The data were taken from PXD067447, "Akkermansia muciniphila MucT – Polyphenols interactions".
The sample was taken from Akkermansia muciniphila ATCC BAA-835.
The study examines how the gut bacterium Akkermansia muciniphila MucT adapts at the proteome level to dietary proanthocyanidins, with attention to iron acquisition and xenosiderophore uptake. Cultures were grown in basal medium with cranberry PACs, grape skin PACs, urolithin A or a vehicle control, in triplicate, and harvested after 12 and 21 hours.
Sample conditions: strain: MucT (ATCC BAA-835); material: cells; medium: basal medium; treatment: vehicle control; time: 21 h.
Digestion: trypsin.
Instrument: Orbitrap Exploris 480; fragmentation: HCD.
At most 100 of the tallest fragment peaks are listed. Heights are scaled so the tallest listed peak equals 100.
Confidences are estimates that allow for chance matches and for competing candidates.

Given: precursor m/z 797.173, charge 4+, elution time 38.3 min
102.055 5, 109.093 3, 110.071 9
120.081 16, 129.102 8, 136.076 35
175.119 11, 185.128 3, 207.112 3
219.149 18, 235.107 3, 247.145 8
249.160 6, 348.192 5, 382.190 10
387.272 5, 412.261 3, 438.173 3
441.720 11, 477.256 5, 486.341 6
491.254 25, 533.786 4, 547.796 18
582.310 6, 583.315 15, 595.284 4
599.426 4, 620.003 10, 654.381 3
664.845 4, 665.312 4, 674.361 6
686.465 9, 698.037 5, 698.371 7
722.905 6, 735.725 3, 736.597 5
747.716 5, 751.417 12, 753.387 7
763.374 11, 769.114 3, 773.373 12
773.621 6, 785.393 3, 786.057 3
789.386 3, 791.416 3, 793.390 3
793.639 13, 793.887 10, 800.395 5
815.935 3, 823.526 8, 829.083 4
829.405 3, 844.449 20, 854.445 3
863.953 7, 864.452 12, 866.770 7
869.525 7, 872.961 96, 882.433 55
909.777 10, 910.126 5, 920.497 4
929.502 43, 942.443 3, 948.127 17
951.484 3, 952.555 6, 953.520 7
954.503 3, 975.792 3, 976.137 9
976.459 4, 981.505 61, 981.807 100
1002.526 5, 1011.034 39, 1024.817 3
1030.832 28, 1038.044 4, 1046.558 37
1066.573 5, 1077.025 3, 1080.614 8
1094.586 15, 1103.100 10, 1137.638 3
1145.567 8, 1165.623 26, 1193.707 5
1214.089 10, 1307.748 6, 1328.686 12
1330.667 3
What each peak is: 102.055 [imm. E]; 110.071 [imm. H]; 120.081 [b2-NH3++]; 136.076 [imm. Y]; 175.119 [y1]; 185.128 [IA internal]; 207.112 [AY-CO internal]; 235.107 [AY internal]; 348.192 [IAY internal]; 387.272 [y3]; 412.261 [y7++]; 438.173 [EGHN internal]; 441.720 [b8++]; 486.341 [y4]; 491.254 [b9++]; 547.796 [b10++]; 582.310 [y16+++]; 583.315 [b11++]; 599.426 [y5]; 620.003 [y17+++]; 654.381 [y11++]; 664.845 [b12++]; 674.361 [y18+++]; 686.465 [y6]; 698.037 [y19+++]; 698.371 [y19+++ isotope]; 722.905 [y12++]; 735.725 [y20+++]; 751.417 [y13++]; 753.387 [b7]; 815.935 [y14++]; 844.449 [y15++]; 863.953 [y16-H2O++]; 864.452 [y16-NH3++]; 872.961 [y16++]; 882.433 [b8]; 920.497 [y17-H2O++]; 929.502 [y17++]; 952.555 [y8]; 981.505 [b9]; 1002.526 [y18-NH3++]; 1011.034 [y18++]; 1038.044 [y19-NH3++]; 1046.558 [y19++]; 1080.614 [y9]; 1094.586 [b10]; 1103.100 [y20++]; 1165.623 [b11]; 1193.707 [y10]; 1307.748 [y11]; 1328.686 [b12]
Peptide matches:
  VRLTN[Ammonia-loss]GEEVIAYIGGEGHNLQEHSIVLVR: 65%
Precursor neutral mass: 3184.663 Da